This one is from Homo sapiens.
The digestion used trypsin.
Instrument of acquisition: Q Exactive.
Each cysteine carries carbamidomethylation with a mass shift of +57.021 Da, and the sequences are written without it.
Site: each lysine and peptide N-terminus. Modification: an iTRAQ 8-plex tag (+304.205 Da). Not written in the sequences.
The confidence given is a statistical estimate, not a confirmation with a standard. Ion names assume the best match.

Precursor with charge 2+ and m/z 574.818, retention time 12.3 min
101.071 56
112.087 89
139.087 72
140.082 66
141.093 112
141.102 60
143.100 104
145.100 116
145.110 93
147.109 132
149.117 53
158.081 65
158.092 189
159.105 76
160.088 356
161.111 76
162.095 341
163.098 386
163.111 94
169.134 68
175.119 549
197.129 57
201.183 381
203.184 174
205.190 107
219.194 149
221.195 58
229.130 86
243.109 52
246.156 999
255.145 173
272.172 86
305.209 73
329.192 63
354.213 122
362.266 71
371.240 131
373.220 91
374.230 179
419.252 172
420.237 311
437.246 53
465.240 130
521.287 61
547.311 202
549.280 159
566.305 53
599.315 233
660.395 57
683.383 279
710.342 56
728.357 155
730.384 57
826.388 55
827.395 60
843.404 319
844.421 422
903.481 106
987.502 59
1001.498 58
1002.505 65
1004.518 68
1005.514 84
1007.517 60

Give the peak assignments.
175.119 [y1 +R]; 246.156 [y2 +A]; 730.384 [y6]; 419.252 [b1 +N]; 547.311 [b2 +Q]; 660.395 [b3 +I]; 903.481 [b5 +QD]; 158.092 [y1-NH3]; 229.130 [y2-NH3]; 566.305 [precursor-NH3 2+]; 101.071 [Imm-Q]; 112.087 [Imm-R-NH3]

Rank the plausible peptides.
NQIQDAR (95%)

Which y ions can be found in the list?
y1, y2 and y6.

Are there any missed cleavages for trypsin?
None present.

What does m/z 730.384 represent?
That's y6 at m/z 730.384, in other words the last 6 residues (QIQDAR), charge 1+.